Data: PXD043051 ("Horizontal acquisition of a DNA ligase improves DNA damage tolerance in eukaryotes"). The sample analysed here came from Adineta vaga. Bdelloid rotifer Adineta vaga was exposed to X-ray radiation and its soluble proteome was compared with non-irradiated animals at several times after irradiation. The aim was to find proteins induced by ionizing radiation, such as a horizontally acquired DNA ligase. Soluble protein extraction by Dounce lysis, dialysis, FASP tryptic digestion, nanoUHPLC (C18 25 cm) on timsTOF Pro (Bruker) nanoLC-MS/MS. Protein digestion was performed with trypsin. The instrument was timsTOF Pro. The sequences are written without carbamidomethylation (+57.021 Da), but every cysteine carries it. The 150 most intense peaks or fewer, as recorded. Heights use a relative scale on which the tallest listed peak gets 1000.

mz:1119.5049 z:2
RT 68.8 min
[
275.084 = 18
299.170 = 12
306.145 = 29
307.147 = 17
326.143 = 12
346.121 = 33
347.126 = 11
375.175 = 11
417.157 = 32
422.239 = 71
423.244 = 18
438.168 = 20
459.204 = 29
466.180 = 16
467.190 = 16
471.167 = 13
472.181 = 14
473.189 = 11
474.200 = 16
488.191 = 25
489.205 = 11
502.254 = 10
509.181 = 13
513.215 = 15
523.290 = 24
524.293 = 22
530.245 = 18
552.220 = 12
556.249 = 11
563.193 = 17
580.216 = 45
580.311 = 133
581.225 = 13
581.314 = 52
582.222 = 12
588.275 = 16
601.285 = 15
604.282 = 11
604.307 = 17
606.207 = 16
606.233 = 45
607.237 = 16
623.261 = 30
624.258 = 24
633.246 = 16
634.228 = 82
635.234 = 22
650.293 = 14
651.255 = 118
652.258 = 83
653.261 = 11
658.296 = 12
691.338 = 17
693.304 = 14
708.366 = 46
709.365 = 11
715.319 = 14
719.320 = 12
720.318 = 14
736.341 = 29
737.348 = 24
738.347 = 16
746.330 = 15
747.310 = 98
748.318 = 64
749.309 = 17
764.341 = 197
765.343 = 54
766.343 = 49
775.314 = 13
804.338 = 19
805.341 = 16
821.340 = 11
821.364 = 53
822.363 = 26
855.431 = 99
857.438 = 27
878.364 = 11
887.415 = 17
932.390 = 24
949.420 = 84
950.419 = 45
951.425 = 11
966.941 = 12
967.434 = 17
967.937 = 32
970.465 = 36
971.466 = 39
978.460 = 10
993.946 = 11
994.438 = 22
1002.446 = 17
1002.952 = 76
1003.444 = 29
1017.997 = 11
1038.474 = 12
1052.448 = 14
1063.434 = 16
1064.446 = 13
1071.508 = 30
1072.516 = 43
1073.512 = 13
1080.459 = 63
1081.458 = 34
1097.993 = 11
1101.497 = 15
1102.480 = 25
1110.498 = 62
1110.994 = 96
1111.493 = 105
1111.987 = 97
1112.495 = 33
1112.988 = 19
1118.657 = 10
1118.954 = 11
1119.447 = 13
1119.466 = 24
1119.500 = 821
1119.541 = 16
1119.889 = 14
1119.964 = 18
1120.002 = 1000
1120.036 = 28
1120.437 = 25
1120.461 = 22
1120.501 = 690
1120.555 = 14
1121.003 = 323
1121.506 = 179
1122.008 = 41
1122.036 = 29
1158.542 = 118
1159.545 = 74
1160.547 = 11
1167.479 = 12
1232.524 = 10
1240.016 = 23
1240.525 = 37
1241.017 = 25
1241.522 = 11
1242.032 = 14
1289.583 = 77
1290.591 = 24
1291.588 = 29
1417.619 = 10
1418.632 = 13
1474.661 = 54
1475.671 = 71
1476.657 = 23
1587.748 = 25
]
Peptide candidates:
1. YAACNALGQMSTDFQGTFQK: 0.50
2. YAACNAIGQMSTDFQGTFQK: 0.50
These differ only by I and L, which have the same mass.
Ion assignments, taking the likeliest candidate: 422.239 (y3), 523.290 (y4), 580.311 (y5), 708.366 (y6), 855.431 (y7), 970.465 (y8), 1071.508 (y9), 1158.542 (y10), 1289.583 (y11), 1417.619 (y12), 1474.661 (y13), 1587.748 (y14), 966.941 (y17++), 1002.446 (y18++), 306.145 (b3), 466.180 (b4), 580.216 (b5), 651.255 (b6), 764.341 (b7), 821.364 (b8), 949.420 (b9), 1080.459 (b10), 1167.479 (b11), 691.338 (y6-NH3), 993.946 (y18-NH3++), 563.193 (b5-NH3), 633.246 (b6-H2O), 634.228 (b6-NH3), 746.330 (b7-H2O), 747.310 (b7-NH3), 804.338 (b8-NH3), 932.390 (b9-NH3), 1063.434 (b10-NH3), 552.220 (a5), 623.261 (a6), 736.341 (a7), 1110.498 (prec-H2O++), 1110.994 (prec-NH3++), 1119.500 (prec++), 299.170 (internal-NAL), 346.121 (internal-ACN), 417.157 (internal-AACN), 459.204 (internal-CNAL), 347.126 (internal-ACN 13C), 423.244 (y3 13C), 581.225 (b5 13C), 581.314 (y5 13C), 635.234 (b6-NH3 13C), 652.258 (b6 13C), 653.261 (b6 13C2), 709.365 (y6 13C), 737.348 (a7 13C), 738.347 (a7 13C2), 748.318 (b7-NH3 13C), 765.343 (b7 13C), 766.343 (b7 13C2), 805.341 (b8-NH3 13C), 822.363 (b8 13C), 950.419 (b9 13C), 951.425 (b9 13C2), 967.434 (y17++ 13C), 967.937 (y17++ 13C2), 971.466 (y8 13C), 1064.446 (b10-NH3 13C), 1081.458 (b10 13C), 1111.493 (prec-NH3++ 13C), 1111.987 (prec-NH3++ 13C2), 1112.495 (prec-NH3++ 13C3), 1159.545 (y10 13C), 1160.547 (y10 13C2), 1290.591 (y11 13C), 1291.588 (y11 13C2), 1418.632 (y12 13C), 1475.671 (y13 13C)